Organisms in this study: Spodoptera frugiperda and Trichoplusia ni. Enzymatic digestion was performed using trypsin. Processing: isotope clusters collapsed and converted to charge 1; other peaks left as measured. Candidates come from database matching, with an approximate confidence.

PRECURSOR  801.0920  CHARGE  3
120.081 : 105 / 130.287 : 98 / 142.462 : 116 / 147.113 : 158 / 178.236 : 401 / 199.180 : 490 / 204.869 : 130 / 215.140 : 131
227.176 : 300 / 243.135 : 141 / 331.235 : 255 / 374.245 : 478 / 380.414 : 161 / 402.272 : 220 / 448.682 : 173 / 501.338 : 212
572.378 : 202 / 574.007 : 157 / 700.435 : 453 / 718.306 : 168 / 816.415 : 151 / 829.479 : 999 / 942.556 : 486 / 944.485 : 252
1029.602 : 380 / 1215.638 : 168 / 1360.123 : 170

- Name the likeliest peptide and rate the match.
  - LLFVNDQNLEDASLEQAVAALK (prob. 99%)

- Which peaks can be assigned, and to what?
  147.113 = y1; 331.235 = y3; 402.272 = y4; 501.338 = y5; 572.378 = y6; 700.435 = y7; 829.479 = y8; 942.556 = y9; 1029.602 = y10; 227.176 = b2; 374.245 = b3; 944.485 = b8; 199.180 = a2; 215.140 = LE-28 internal; 243.135 = LE internal; 120.081 = F immonium

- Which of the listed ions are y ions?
  y1, y3, y4, y5, y6, y7, y8, y9 and y10.

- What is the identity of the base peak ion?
  The signal at m/z 829.479 corresponds to y8, namely the last 8 residues (EQAVAALK), charge 1+.